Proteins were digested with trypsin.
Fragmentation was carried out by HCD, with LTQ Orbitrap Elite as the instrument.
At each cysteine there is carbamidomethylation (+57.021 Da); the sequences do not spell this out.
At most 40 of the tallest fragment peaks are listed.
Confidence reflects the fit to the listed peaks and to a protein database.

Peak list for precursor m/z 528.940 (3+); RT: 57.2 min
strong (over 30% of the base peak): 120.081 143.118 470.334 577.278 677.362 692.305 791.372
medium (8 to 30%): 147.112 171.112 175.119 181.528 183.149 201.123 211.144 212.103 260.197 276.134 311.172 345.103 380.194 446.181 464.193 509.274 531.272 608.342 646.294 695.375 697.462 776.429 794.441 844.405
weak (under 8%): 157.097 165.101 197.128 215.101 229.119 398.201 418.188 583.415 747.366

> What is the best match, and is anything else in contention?
VPTPNVSVVDLT(+27.99)CR
Chance of being right: 90%
Other candidates: none found

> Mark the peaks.
175.119 -> y1 +R, 464.193 -> y3 +T(+27.99)C, 577.278 -> y4 +L, 692.305 -> y5 +D, 791.372 -> y6 +V, 197.128 -> b2 +VP, 509.274 -> b5 +TPN, 608.342 -> b6 +V, 695.375 -> b7 +S, 794.441 -> b8 +V, 446.181 -> y3-H2O, 677.362 -> b7-H2O, 776.429 -> b8-H2O, 201.123 -> internal-DL-CO, 212.103 -> internal-PN, 215.101 -> internal-VD, 229.119 -> internal-DL, 311.172 -> internal-PNV

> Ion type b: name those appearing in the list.
b2, b5, b6, b7 and b8.